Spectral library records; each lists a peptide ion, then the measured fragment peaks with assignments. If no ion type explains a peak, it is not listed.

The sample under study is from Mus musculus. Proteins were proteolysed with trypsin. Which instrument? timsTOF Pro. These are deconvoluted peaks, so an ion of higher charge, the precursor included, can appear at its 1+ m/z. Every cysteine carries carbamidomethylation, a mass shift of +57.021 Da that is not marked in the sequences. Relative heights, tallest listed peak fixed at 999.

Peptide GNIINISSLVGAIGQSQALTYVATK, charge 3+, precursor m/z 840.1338
Mz 285.154 Int 305 b3
Mz 319.196 Int 166 y3
Mz 398.239 Int 386 b4
Mz 418.262 Int 234 y4
Mz 495.254 Int 240 b5-NH3
Mz 512.282 Int 431 b5
Mz 581.330 Int 490 y5
Mz 608.340 Int 632 b6-NH3
Mz 625.364 Int 609 b6
Mz 781.415 Int 227 b8-H2O
Mz 795.459 Int 835 y7
Mz 799.437 Int 156 b8
Mz 866.497 Int 999 y8
Mz 894.501 Int 153 b9-H2O
Mz 912.512 Int 501 b9
Mz 994.554 Int 590 y9
Mz 1011.579 Int 223 b10
Mz 1068.590 Int 356 b11
Mz 1081.585 Int 663 y10
Mz 1139.639 Int 467 b12
Mz 1209.647 Int 295 y11
Mz 1266.668 Int 986 y12
Mz 1379.749 Int 486 y13
Mz 1450.791 Int 209 y14
Mz 1507.810 Int 406 y15
Mz 1606.879 Int 580 y16
Mz 1788.977 Int 182 y18-H2O
Mz 1807.000 Int 182 y18
Mz 2121.153 Int 310 y21
How sure: almost certain, 99%

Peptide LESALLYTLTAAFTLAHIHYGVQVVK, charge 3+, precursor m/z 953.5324
Mz 243.133 Int 44 b2
Mz 312.153 Int 55 b3-H2O
Mz 330.164 Int 68 b3
Mz 373.208 Int 55 a4
Mz 383.191 Int 121 b4-H2O
Mz 385.244 Int 93 internal SALL
Mz 401.201 Int 193 b4
Mz 473.306 Int 29 y4
Mz 486.290 Int 115 a5
Mz 496.273 Int 81 b5-H2O
Mz 514.287 Int 388 b5
Mz 599.375 Int 71 a6
Mz 609.361 Int 59 b6-H2O
Mz 627.371 Int 129 b6
Mz 629.399 Int 70 y6
Mz 762.437 Int 32 a7
Mz 790.436 Int 63 b7
Mz 792.460 Int 72 y7
Mz 873.472 Int 74 b8-H2O
Mz 947.861 Int 43 parent-NH3^3+
Mz 1464.828 Int 56 y13
Mz 1611.897 Int 127 y14
Mz 1682.936 Int 114 y15
Mz 1753.975 Int 174 y16
Mz 1855.016 Int 567 y17
Mz 1968.104 Int 361 y18
Mz 2052.124 Int 29 y19-NH3
Mz 2069.150 Int 602 y19
Mz 2214.210 Int 91 y20-H2O
Mz 2232.214 Int 999 y20
Mz 2345.297 Int 546 y21
Mz 2458.385 Int 167 y22
Mz 2616.442 Int 136 y24
How sure: almost certain, 99%

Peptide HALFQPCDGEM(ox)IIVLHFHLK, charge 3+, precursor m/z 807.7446
Mz 322.186 Int 29 b3
Mz 373.115 Int 18 internal PCD
Mz 397.257 Int 18 y3
Mz 441.261 Int 22 a4
Mz 469.254 Int 43 b4
Mz 544.322 Int 40 y4
Mz 559.182 Int 26 internal PCDGE
Mz 597.312 Int 233 b5
Mz 681.381 Int 83 y5
Mz 706.215 Int 32 internal PCDGEM(ox)
Mz 794.466 Int 110 y6
Mz 893.533 Int 139 y7
Mz 1006.617 Int 117 y8
Mz 1026.442 Int 27 b9
Mz 1119.706 Int 17 y9
Mz 1155.486 Int 28 b10
Mz 1202.734 Int 17 y10-CH4SO
Mz 1266.736 Int 24 y10
Mz 1302.521 Int 115 b11
Mz 1395.777 Int 25 y11
Mz 1415.604 Int 55 b12
Mz 1452.790 Int 51 y12
Mz 1528.692 Int 29 b13
Mz 1760.907 Int 20 y15-CH4SO
Mz 1806.899 Int 20 y15-H2O
Mz 1824.909 Int 155 y15
Mz 1952.966 Int 29 y16
Mz 2100.038 Int 45 y17
Mz 2196.104 Int 20 y18-NH3
Mz 2213.114 Int 101 y18
Mz 2284.156 Int 39 y19
Mz 2421.215 Int 999 parent
How sure: almost certain, 99%

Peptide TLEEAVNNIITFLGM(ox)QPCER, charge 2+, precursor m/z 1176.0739
Mz 526.251 Int 120 b5-H2O
Mz 544.258 Int 233 b5
Mz 561.247 Int 815 y4
Mz 643.328 Int 452 b6
Mz 689.301 Int 516 y5
Mz 871.416 Int 97 b8
Mz 893.361 Int 999 y7
Mz 967.473 Int 132 b9-NH3
Mz 984.498 Int 82 b9
Mz 985.497 Int 101 b9 M+1
Mz 1006.443 Int 525 y8
Mz 1153.514 Int 333 y9
Mz 1254.556 Int 209 y10
How sure: almost certain, 99%